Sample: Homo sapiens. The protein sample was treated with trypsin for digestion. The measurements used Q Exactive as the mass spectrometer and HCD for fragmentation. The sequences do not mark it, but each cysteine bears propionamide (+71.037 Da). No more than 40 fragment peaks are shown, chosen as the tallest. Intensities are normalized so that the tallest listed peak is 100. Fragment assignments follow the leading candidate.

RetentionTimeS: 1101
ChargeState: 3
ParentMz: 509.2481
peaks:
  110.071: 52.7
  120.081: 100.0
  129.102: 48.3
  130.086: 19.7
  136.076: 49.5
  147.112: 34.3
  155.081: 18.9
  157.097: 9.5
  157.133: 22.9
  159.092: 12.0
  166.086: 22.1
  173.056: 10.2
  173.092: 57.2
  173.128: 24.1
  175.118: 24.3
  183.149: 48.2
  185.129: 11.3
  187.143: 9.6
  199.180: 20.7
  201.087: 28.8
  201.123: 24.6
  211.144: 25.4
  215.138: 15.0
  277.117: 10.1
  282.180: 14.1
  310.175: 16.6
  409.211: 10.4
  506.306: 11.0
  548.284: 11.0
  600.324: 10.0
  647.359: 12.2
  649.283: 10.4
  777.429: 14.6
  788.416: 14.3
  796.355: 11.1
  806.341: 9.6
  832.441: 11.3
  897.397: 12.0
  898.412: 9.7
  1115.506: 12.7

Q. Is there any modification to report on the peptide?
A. Modifications to report: none.

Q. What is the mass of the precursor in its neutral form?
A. The m/z less the proton mass (1.00728), all multiplied by 3, is 1524.722 Da.

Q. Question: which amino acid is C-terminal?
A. The residue is lysine (K).

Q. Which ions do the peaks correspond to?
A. 110.07 immonium H, 120.08 immonium F, 129.10 y1-H2O, 130.09 y1-NH3, 136.08 immonium Y, 147.11 y1, 157.13 internal LA-CO, 173.09 a2, 183.15 internal PL-CO, 185.13 internal LA, 201.09 b2, 211.14 internal PL, 282.18 internal PLA, 310.18 y2, 649.28 y5, 796.36 y6, 897.40 y7, 1115.51 y9

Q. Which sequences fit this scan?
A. AEPLAFTFSHDYK
ID confidence: 99%